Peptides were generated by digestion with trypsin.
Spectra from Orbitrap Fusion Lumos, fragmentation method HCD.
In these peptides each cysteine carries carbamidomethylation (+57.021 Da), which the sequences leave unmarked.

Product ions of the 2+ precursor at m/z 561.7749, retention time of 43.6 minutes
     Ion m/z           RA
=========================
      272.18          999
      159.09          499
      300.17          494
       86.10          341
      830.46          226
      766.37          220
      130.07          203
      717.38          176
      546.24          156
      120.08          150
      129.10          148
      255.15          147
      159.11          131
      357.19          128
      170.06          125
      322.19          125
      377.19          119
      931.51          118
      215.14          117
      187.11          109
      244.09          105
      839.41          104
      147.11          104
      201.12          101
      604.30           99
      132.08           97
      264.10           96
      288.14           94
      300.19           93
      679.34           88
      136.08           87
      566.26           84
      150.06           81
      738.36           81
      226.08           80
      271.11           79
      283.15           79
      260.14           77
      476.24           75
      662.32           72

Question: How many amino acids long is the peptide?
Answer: It contains 9 residues.

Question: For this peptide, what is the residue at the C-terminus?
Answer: R (arginine).

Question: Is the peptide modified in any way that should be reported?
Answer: No, none.

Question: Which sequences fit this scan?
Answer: ENISLEDFR, probability 99%

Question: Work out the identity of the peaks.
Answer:
L/I immonium 86.10
F immonium 120.08
b2-H2O 226.08
b2 244.09
y2 322.19
y4 566.26
y5-NH3 662.32
y5 679.34
y6 766.37